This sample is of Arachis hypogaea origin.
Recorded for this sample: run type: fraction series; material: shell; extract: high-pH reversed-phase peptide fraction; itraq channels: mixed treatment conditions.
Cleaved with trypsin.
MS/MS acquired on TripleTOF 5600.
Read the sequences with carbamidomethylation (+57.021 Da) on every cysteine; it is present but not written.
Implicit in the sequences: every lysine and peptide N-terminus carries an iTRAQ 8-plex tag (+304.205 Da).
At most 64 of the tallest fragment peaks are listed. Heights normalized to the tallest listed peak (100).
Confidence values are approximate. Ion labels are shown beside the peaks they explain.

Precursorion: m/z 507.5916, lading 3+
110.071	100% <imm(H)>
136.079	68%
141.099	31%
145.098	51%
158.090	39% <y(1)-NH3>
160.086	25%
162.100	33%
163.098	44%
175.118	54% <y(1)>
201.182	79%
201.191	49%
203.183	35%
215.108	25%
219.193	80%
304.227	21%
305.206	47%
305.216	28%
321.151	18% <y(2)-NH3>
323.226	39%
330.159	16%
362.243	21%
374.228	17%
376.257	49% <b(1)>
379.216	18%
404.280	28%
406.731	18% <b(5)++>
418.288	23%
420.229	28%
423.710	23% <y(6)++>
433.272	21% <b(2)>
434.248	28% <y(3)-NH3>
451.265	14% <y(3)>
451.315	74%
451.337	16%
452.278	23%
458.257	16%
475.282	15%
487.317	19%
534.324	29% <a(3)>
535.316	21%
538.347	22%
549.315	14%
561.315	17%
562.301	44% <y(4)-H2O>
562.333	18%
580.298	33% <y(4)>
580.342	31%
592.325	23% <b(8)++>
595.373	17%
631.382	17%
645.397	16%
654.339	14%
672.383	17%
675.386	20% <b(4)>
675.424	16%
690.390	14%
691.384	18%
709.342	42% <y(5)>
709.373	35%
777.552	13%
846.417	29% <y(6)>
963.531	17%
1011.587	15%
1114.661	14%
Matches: {"AGELHEEIYR": "confident"}
Chemical formula: C60[13C]7H105N18[15N]O21 | Monoisotopic mass: 1519.7938 Da | Precursor mass error: -26.8 ppm | Intensity explained: 31% | Bonds covered: 8 of 9 | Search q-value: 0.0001 | Measured neutral mass: 1519.753 Da